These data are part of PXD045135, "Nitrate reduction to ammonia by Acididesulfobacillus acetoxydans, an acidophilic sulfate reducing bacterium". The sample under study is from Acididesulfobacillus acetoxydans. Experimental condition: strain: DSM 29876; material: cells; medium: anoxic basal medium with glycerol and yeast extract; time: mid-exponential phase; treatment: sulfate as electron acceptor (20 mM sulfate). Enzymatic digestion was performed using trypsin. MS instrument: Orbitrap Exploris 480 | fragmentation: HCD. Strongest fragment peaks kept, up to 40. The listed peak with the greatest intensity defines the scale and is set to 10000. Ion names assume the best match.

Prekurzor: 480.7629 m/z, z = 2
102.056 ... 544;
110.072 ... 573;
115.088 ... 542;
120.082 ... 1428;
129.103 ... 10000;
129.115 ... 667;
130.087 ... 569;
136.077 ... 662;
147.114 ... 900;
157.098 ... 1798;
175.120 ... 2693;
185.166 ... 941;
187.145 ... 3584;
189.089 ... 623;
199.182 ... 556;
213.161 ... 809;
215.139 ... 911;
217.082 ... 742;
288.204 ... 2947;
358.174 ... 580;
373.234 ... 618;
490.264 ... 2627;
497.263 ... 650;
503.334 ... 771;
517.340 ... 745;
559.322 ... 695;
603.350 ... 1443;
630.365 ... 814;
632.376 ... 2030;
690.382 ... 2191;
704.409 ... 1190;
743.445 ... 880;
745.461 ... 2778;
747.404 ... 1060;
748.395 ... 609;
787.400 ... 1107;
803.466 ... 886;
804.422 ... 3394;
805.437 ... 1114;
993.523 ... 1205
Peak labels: y1 (175.120), y2 (288.204), y4 (490.264), y5 (603.350), y6 (690.382), y7 (804.422), b2 (157.098), b4 (358.174), y7-NH3 (787.400), a2 (129.103), imm R (129.115)
Proposed sequence: GVNSISDLR, probability 0.99
PTMs: none
Calculated mass: 959.5036 Da
Precursor mass error: +7.9 ppm
Backbone bonds with an ion: 6 of 8
Species: Acididesulfobacillus acetoxydans
Observed mass: 959.511 Da